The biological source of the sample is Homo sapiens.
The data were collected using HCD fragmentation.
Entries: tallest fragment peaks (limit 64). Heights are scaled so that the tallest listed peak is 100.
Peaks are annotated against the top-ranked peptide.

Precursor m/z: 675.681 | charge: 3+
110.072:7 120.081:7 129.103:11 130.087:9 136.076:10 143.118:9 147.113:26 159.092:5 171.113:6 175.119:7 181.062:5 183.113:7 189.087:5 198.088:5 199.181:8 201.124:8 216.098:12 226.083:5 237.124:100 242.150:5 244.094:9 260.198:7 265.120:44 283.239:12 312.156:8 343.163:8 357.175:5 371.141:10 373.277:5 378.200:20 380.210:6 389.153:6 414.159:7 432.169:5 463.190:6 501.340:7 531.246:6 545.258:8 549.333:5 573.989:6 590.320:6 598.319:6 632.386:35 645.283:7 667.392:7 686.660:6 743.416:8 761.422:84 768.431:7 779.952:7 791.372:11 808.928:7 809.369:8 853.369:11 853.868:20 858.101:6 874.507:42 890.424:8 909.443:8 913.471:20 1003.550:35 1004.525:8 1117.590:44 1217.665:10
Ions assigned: 147.11 is y1; 260.20 is y2; 373.28 is y3; 501.34 is y4; 632.39 is y5; 761.42 is y6; 874.51 is y7; 1003.55 is y8; 1117.59 is y9; 265.12 is b2; 378.20 is b3; 809.37 is b7; 129.10 is y1-H2O; 130.09 is y1-NH3; 743.42 is y6-H2O; 890.42 is b8-H2O; 237.12 is a2; 183.11 is internal LS-H2O; 198.09 is internal SQ-H2O; 201.12 is internal LS; 216.10 is internal SQ; 226.08 is internal NE-H2O; 242.15 is internal QL; 244.09 is internal NE; 343.16 is internal VNE; 357.18 is internal NEI; 136.08 is Imm-Y
Candidate: TYLSESQVNEIEMQLLK
Confidence: 99%
Could also be: nothing close
PTMs: none; Formula: C88H145N21O31S; Calculated mass: 2024.0136 Da; Share of listed intensity explained: 66%; Observed mass: 2024.021 Da